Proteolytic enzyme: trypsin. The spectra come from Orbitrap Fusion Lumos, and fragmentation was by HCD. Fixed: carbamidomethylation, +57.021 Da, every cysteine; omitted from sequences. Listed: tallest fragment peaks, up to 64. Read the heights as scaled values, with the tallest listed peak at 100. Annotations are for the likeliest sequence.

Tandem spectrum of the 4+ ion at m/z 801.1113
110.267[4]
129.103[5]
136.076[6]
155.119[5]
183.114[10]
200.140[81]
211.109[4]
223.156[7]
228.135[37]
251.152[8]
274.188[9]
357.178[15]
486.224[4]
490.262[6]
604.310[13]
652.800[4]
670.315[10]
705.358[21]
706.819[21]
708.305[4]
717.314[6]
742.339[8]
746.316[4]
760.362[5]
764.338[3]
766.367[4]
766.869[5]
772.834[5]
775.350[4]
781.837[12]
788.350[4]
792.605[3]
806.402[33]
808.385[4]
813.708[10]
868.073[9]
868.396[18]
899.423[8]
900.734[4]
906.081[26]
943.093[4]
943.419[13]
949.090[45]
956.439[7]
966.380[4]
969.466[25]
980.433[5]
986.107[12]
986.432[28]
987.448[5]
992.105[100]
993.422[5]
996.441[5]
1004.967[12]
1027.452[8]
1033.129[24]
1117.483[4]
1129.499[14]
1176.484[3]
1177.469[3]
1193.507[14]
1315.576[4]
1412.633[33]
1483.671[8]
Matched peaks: Y immonium 136.076 | a2 200.140 | b2-NH3 211.109 | b2 228.135 | y2 274.188 | b3 357.178 | b4 486.224 | y4 490.262 | y5 604.310 | y17(3+) 670.315 | y6 705.358 | y11(2+) 706.819 | y12(2+) 742.339 | y19(3+) 760.362 | y7 806.402 | y20(3+) 813.708 | y15(2+) 899.423 | y22(3+) 906.081 | y23(3+) 949.090 | y16(2+) 956.439 | y8 969.466 | y24(3+) 992.105 | y17(2+) 1004.967 | y9 1129.499 | b9-NH3 1176.484 | b9 1193.507 | y10 1315.576 | y11 1412.633 | y12 1483.671
Leading candidate: NLEENYCRNPNGEKAPWCYTTNSEVR
Reliability: near certain, 99%
Modified residues: only the fixed ones
Formula: C134H201N41O47S2
Calculated mass: 3200.4040 Da
Precursor error: +3.8 ppm
Bond coverage: 18 of 25
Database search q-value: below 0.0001